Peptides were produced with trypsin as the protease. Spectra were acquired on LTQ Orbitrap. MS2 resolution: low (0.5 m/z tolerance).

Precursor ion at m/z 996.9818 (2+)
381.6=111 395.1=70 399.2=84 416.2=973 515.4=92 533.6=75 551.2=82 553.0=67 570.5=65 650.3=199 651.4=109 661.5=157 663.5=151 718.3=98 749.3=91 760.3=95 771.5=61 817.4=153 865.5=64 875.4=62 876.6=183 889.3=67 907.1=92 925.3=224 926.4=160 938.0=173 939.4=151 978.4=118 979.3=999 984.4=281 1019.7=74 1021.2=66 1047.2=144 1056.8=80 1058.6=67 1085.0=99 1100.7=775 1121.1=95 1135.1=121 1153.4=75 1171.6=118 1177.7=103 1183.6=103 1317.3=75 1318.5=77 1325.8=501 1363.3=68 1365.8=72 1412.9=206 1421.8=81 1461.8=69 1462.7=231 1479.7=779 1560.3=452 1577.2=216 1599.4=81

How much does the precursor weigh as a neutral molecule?
Neutral mass = 2 × (m/z − 1.00728) = 1991.949 Da.

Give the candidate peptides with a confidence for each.
1) QVS(ph)WSPGAPEVFLVPGSR [0.85]
2) QVSWS(ph)PGAPEVFLVPGSR [0.15]
The doubt is over which residue is modified.

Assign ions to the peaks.
* 395.1 = b3
* 399.2 = y4-NH3
* 416.2 = y4
* 515.4 = y5
* 551.2 = y10++
* 570.5 = b5-H3PO4
* 650.3 = b5-H2O
* 651.4 = b5-H2O M+1
* 663.5 = y13++
* 865.5 = a8
* 875.4 = b8-H2O
* 876.6 = b8-NH3
* 1100.7 = y10
* 1171.6 = y11
* 1325.8 = y13
* 1365.8 = b12
* 1412.9 = y14
* 1461.8 = b13-NH3
* 1479.7 = b14-H3PO4

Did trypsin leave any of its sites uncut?
Missed cleavages: none.

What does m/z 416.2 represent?
The peak at m/z 416.2 belongs to y4, i.e. the last 4 residues (PGSR), charge 1+.

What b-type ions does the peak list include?
b3 and b12.